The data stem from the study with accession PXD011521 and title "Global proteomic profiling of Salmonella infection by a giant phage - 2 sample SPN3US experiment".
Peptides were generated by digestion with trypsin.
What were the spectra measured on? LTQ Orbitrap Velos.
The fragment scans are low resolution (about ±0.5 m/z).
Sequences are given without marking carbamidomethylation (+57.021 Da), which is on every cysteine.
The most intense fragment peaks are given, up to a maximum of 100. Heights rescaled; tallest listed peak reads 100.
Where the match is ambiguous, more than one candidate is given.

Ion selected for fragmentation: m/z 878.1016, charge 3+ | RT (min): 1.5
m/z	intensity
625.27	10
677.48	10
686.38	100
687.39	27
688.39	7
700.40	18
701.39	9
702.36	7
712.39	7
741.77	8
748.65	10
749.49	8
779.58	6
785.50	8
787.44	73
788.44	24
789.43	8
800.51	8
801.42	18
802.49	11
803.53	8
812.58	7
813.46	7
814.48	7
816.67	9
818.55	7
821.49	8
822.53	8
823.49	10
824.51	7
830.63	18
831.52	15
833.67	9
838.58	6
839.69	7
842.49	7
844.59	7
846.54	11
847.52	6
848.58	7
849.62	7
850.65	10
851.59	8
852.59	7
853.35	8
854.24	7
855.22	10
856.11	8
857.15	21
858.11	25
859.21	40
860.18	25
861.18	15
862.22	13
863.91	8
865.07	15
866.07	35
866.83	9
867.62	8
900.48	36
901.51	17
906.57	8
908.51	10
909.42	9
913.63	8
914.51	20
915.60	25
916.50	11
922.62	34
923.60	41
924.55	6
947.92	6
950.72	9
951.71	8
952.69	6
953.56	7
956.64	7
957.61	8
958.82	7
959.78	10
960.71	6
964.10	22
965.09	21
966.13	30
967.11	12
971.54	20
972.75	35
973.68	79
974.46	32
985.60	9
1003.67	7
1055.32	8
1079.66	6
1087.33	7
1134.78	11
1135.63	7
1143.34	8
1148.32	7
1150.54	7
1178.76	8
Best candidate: none found